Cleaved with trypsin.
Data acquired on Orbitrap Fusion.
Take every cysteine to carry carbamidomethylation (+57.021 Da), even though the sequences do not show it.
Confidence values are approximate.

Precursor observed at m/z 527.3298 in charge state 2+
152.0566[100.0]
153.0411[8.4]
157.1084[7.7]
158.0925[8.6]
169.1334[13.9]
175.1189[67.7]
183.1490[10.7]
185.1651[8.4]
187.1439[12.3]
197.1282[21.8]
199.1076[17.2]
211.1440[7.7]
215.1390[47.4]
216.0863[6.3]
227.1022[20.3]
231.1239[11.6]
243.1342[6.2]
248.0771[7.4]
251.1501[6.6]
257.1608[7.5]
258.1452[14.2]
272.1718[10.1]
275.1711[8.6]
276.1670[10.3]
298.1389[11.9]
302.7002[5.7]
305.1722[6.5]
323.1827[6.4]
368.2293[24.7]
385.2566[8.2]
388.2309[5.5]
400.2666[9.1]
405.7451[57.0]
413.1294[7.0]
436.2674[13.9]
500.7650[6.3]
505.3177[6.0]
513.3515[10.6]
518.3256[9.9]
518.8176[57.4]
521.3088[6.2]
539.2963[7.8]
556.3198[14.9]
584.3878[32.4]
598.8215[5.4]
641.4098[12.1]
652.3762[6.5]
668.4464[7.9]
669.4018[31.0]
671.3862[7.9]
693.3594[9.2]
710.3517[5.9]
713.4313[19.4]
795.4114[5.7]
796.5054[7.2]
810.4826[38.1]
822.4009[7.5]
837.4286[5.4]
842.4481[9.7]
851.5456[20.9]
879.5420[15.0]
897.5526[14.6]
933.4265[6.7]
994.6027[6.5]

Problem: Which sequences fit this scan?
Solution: RTQAVLPLR [confident, 99%]

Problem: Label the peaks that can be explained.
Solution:
| m/z | ion |
|---|---|
| 175.1189 | y_1 |
| 385.2566 | y_3 |
| 668.4464 | y_6 |
| 796.5054 | y_7 |
| 897.5526 | y_8 |
| 556.3198 | b_5 |
| 669.4018 | b_6 |
| 879.5420 | b_8 |
| 157.1084 | y_1-H2O |
| 158.0925 | y_1-NH3 |
| 368.2293 | y_3-NH3 |
| 539.2963 | b_5-NH3 |
| 652.3762 | b_6-NH3 |
| 641.4098 | a_6 |
| 851.5456 | a_8 |
| 518.3256 | parent-H2O²⁺ |
| 518.8176 | parent-NH3²⁺ |
Likely interfering peptide: GKHIPVQEGDFVQK [z=3] - y_2 275.1711, b_3 323.1827, b_4 436.2674, y_4 521.3088, y_6 693.3594, y_7 822.4009